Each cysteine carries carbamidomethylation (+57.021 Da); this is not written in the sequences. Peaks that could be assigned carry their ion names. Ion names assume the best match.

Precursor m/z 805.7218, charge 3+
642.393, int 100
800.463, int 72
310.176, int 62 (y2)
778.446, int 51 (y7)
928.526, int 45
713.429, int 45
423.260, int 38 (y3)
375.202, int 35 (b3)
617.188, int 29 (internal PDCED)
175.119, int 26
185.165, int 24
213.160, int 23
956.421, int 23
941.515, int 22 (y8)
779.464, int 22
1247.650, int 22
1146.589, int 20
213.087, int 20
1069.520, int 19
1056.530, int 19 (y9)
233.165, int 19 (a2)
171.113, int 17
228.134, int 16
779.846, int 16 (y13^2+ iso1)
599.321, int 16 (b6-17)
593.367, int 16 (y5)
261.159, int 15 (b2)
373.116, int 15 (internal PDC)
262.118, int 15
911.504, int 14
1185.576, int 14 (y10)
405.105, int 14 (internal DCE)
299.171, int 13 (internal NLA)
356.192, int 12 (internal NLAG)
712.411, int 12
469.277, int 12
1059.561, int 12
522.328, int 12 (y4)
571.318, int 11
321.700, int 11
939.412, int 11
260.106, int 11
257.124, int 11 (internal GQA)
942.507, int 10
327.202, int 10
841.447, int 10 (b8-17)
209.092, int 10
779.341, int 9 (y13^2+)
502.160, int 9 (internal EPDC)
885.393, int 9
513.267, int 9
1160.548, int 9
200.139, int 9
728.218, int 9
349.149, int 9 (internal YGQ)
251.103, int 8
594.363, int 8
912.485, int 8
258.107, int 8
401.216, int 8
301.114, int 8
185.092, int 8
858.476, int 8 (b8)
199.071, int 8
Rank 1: LFNLAGLEPDCEDYGQAVIYK
Chance of being right: 0.99
Mods: only the fixed ones
Elemental formula: C109H163N25O35S
Theoretical neutral mass: 2414.1464 Da
Share of listed intensity explained: 39%
Cleavages seen: 11 of 20
Source protein: Arsenite methyltransferase (SPO2690, Q5LQ06)
Residues: 251-271
Likely interfering peptide: VLNDAGEADALVTSMQSAPSGLLR (3+, m/z 805.74): 175.119 = y1, 213.160 = b2, 327.202 = b3, 513.267 = b5, 642.393 = y6, 713.429 = y7, 800.463 = y8, 885.393 = b9, 928.526 = y9, 1059.561 = y10, 1069.520 = b11, 1146.589 = y11

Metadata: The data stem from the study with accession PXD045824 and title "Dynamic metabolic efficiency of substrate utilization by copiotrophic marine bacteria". Organisms in this study: Alteromonas macleodii and Ruegeria pomeroyi DSS-3. Experimental condition: strain: DSS-3; material: cells; medium: acetate. The protein sample was treated with trypsin for digestion. Acquisition was done on Orbitrap Fusion.